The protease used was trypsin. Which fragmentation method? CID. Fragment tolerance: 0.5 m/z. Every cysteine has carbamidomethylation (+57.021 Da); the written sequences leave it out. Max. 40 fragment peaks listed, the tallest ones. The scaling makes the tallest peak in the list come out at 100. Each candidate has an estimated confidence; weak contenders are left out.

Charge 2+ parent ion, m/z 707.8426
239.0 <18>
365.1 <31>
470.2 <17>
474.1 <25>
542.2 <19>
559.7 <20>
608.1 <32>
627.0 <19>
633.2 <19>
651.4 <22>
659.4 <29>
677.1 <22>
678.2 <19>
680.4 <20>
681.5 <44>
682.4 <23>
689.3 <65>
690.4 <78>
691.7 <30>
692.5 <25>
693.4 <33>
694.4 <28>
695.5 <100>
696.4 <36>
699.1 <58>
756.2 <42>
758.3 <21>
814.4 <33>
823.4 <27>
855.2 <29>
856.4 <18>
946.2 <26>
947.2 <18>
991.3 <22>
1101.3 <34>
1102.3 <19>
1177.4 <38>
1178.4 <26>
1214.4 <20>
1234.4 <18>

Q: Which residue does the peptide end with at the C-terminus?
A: K (lysine).

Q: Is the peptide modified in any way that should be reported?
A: No, none to report.

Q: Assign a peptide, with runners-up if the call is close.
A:
1. VTIDMVEMMFAK, high

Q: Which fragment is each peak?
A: 365.1 is y(3), 542.2 is b(5)-H2O, 608.1 is y(10)^2, 627.0 is y(5), 659.4 is b(6), 699.1 is parent-H2O^2, 756.2 is y(6), 855.2 is y(7), 856.4 is y(7) iso1, 1101.3 is y(9), 1102.3 is y(9) iso1, 1214.4 is y(10)

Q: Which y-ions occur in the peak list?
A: y3, y5, y6, y7, y9 and y10.

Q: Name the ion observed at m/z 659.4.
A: m/z 659.4: b(6), the first 6 residues (VTIDMV), charge 1+.